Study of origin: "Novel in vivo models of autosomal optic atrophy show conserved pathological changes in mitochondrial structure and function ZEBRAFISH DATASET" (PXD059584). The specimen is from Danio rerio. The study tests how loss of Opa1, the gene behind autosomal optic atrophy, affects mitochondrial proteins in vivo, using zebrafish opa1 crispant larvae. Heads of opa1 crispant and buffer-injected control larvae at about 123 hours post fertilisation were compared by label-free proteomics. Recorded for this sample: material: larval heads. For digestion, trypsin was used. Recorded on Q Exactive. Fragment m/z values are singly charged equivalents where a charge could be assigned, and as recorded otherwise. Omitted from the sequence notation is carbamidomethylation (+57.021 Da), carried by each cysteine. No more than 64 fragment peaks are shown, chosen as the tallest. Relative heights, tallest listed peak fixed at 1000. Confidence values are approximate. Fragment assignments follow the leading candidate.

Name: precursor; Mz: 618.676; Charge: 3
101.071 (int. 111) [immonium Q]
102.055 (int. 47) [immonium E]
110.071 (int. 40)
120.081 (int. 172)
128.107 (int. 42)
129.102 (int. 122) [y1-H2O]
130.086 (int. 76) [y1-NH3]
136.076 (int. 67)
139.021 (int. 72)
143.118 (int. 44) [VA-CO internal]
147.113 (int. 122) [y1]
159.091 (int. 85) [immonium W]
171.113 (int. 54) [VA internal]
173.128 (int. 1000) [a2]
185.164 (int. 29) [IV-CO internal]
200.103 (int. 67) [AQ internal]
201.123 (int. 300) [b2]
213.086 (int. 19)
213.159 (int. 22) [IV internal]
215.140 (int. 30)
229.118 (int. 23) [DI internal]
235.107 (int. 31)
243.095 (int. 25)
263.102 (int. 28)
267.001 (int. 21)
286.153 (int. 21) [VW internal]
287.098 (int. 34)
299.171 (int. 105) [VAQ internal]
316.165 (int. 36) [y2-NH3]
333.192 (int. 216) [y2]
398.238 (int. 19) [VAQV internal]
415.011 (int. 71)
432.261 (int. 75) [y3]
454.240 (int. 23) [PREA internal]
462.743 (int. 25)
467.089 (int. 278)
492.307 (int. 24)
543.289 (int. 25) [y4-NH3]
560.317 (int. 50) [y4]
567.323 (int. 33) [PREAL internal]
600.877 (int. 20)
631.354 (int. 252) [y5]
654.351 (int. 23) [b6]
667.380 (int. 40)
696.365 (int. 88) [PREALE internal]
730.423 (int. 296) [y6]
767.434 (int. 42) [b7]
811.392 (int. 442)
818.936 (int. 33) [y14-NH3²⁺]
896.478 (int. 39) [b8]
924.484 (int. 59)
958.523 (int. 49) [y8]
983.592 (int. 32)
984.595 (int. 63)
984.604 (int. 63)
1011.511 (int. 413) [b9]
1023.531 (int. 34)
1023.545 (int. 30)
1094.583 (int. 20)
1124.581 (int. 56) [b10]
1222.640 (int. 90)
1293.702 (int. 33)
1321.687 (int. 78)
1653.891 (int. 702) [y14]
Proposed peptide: TVPREALEDIVAQVWK, probability 0.99
Modified residues: none
Calculated mass: 1853.0047 Da
Backbone bonds with an ion: 11 of 15
Protein match: DNA helicase (atrx, A0A8M9QKH6)
Location: 1923-1938
Species: Danio rerio
Observed mass: 1853.006 Da
Stretches of unproven order: T1-V2, P3-A6